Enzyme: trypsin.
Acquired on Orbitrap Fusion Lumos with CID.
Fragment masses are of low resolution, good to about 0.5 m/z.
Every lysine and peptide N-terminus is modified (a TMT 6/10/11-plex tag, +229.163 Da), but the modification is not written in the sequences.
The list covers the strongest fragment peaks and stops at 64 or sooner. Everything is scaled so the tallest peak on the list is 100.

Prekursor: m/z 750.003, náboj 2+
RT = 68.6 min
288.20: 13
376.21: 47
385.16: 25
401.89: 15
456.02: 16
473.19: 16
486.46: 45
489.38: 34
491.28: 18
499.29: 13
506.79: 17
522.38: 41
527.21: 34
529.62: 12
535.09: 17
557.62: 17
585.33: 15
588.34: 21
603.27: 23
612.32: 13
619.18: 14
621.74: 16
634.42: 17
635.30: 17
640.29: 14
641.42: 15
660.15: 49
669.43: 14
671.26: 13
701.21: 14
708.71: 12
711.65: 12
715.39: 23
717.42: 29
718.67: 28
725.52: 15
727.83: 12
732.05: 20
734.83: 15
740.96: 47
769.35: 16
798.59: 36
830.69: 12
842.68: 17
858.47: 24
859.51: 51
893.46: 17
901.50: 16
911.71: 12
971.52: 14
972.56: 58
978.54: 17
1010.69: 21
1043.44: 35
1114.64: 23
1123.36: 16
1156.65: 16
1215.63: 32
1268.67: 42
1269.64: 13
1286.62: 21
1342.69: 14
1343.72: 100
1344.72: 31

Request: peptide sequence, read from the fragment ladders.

With a charge of 2+, the precursor at m/z 750.003 amounts to 1497.991 Da as a neutral molecule.

The y series goes from the C-terminus, and its starting value is water plus a proton (19.018):
y1 376.21: +357.19 = K(+229.16)
y2 489.38: +113.17 = L/I
y3 588.34: +98.96 = V
y4 701.21: +112.87 = L/I
y5 830.69: +129.48 = E
y6 901.50: +70.81 = A
y7 972.56: +71.06 = A
y9 1156.65: +184.09 = perhaps A + L/I, or P + S (order unknown)
Last y -> MH+ (whole peptide): 342.35 = L/I with the terminal +229.16

Stepping through the b ions from the N-terminus, beginning from a proton (1.007):
b? 527.21: +526.20 = a stretch that the mass alone does not identify
b? 669.43: +142.22 = maybe A + A
b? 798.59: +129.16 = E
b? 911.71: +113.12 = L/I
b? 1010.69: +98.98 = V
Spacing between the final b ion and MH+ minus water: 470.30 = perhaps K(+229.16) + L/I (order unknown)

Combined: L{184.09}AAELVLK. These steps give only the mass of each gap. Each L may be isoleucine.

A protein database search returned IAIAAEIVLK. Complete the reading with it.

The gap of 184.09 is AI, calculated 184.121.
Calculated mass 1497.990 Da; observed 1497.991 Da.

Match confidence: confident
Peak annotations: y1 = 376.21; y2 = 489.38; y3 = 588.34; y4 = 701.21; y5 = 830.69; y6 = 901.50; y7 = 972.56; y9 = 1156.65; b3 = 527.21; b5 = 669.43; b6 = 798.59; b7 = 911.71; b8 = 1010.69; b7-H2O = 893.46; a3 = 499.29; prec-H2O²⁺ = 740.96